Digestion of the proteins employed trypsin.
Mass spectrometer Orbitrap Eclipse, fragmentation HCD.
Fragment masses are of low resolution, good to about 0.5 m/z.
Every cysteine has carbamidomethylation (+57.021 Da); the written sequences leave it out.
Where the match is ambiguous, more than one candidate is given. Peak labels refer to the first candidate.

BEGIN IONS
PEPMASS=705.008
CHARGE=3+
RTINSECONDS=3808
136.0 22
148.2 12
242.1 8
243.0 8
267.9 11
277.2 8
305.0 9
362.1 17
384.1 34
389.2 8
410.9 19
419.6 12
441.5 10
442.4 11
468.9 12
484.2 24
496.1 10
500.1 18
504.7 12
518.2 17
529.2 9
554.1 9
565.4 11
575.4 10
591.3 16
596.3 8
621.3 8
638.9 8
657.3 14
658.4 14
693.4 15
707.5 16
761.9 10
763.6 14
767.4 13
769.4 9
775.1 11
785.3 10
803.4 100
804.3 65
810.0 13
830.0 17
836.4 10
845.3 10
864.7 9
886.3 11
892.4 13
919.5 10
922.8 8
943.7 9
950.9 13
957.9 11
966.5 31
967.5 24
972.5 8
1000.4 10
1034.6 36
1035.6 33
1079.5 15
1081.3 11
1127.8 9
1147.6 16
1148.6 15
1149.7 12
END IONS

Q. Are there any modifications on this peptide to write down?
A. Negative.

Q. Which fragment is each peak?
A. 803.4 = y7 | 804.3 = y7 M+1 | 1034.6 = b10 | 384.1 = b7++ | 966.5 = y8 | 136.0 = Y immonium | 1147.6 = b11 | 591.3 = y5 | 1079.5 = y9 | 767.4 = b7 | 565.4 = b11-H2O++ | 957.9 = y17++ | 785.3 = y7-H2O | 836.4 = a8 | 919.5 = b17++ | 761.9 = b14++ | 529.2 = b5 | 389.2 = y3

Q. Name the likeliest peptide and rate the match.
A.
#1 TPDTNHTPVALYPDSDLEK: almost certain

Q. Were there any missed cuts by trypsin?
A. None present.

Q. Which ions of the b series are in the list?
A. b5, b7, b10, b11, b14 and b17.